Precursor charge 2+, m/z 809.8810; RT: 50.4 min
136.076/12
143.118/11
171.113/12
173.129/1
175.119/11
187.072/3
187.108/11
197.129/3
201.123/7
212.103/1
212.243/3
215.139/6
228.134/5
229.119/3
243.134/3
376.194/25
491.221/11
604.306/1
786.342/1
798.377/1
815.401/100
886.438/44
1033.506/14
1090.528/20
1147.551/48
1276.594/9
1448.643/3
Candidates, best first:
1. GLGDEGGFAPNLDSNR (prob. 99%)
PTMs: none; Formula: C67H103N21O26; Monoisotopic mass: 1617.7383 Da; Precursor mass error: +5.6 ppm; Explained intensity: 89%; Backbone bonds with an ion: 12 of 15; Neutral mass: 1617.747 Da; Residues the ladder does not order: G1-L2, P10-N11, S14-N15
Peak identities:
a2	143.118
b2	171.113
y1	175.119
internal-EG	187.072
internal-LD-CO	201.123
internal-PN	212.103
b3	228.134
internal-LD	229.119
y3	376.194
y4	491.221
y5	604.306
b9-H2O	786.342
y7-NH3	798.377
y7	815.401
y8	886.438
y9	1033.506
y10	1090.528
y11	1147.551
y12	1276.594
y14	1448.643

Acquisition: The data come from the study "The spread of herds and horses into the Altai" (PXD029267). Dental calculus demineralised in 0.5 M EDTA, reduced, alkylated, trypsin digested via FASP (Z samples) or SP3 (DA samples), C18 StageTip clean-up; nanoLC C18 HSS T3, data-dependent HCD top-12 on Q Exactive or Q Exactive HF. Recorded for this sample: organism: Homo sapiens; material: dental calculus (ancient). Peptides were generated by digestion with trypsin. The instrument was Q Exactive HF.